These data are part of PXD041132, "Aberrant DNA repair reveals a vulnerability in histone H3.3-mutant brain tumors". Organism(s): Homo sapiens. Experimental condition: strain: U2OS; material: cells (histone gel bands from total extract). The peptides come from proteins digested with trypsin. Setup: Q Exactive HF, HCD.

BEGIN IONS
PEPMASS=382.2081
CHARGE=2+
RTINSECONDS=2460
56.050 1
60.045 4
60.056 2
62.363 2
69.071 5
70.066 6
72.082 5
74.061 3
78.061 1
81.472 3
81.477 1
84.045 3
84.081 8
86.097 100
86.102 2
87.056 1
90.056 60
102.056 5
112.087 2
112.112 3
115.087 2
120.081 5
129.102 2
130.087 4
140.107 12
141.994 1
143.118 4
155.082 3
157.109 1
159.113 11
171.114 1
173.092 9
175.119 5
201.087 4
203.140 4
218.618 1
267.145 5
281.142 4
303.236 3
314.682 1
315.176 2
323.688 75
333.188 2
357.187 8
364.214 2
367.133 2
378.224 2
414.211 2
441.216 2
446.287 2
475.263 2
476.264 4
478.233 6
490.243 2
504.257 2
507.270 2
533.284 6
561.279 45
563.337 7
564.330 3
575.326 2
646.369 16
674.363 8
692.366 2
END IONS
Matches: {"AERFGIA": "98%"}
Molecular formula: C34H54N10O10 | Matched intensity: 60% | Backbone bonds with an ion: 6 of 6 | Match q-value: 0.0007 | Protein match: SAP domain-containing ribonucleoprotein (SARNP, P82979) | Organism: Homo sapiens | Measured neutral mass: 762.402 Da
Marked peaks: {"90.06": "y1", "203.14": "y2", "563.34": "y5", "692.37": "y6", "201.09": "b2", "357.19": "b3", "504.26": "b4", "561.28": "b5", "281.14": "b5(2+)", "674.36": "b6", "173.09": "a2", "476.26": "a4", "533.28": "a5", "646.37": "a6", "143.12": "internal-GI-CO", "171.11": "internal-GI", "490.24": "internal-ERFG", "84.05": "E-H2O immonium", "86.10": "L/I immonium", "102.06": "E immonium", "112.09": "R-NH3 immonium", "120.08": "F immonium"}